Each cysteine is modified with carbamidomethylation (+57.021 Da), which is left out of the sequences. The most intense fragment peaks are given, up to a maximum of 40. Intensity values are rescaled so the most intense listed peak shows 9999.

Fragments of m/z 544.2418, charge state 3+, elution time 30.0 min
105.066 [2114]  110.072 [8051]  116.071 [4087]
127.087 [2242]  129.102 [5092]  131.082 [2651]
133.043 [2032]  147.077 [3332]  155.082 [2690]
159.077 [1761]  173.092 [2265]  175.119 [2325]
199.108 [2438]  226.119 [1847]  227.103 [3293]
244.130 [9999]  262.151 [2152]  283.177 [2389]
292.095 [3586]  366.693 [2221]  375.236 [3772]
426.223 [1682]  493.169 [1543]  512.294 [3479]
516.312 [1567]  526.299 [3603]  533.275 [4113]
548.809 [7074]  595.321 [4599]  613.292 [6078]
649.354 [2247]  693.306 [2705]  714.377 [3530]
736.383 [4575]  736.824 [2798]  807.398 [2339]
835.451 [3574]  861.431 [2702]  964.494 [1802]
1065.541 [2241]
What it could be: {"ASSCCTEVSHHISR": "99%"}
Modified residues: only the fixed ones
Chemical formula: C63H103N23O24S2
Calculated monoisotopic mass: 1629.6988 Da
Precursor error: +2.9 ppm
Share of listed intensity explained: 43%
Bond coverage: 12 of 13
From protein: C-C motif chemokine 28 (CCL28, Q9NRJ3)
Location: 27-40
Species: Homo sapiens
Matched peaks:
105.066 [2114] [?]  110.072 [8051] [imm H]  116.071 [4087] [?]
127.087 [2242] [?]  129.102 [5092] [?]  131.082 [2651] [a2]
133.043 [2032] [imm C(cam)]  147.077 [3332] [?]  155.082 [2690] [?]
159.077 [1761] [b2]  173.092 [2265] [?]  175.119 [2325] [y1]
199.108 [2438] [?]  226.119 [1847] [?]  227.103 [3293] [?]
244.130 [9999] [?]  262.151 [2152] [y2]  283.177 [2389] [?]
292.095 [3586] [?]  366.693 [2221] [?]  375.236 [3772] [y3]
426.223 [1682] [?]  493.169 [1543] [?]  512.294 [3479] [y4]
516.312 [1567] [?]  526.299 [3603] [?]  533.275 [4113] [y9²⁺]
548.809 [7074] [?]  595.321 [4599] [?]  613.292 [6078] [y10²⁺]
649.354 [2247] [y5]  693.306 [2705] [y11²⁺]  714.377 [3530] [?]
736.383 [4575] [y6]  736.824 [2798] [y12²⁺]  807.398 [2339] [?]
835.451 [3574] [y7]  861.431 [2702] [?]  964.494 [1802] [y8]
1065.541 [2241] [y9]

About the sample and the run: The sample analysed here came from Homo sapiens. Conditions of this sample: material: stimulated saliva; extract: LysC and trypsin digest; method: nano-LC C18 reversed phase, Q Exactive HF, top12 DDA HCD. These are HCD spectra.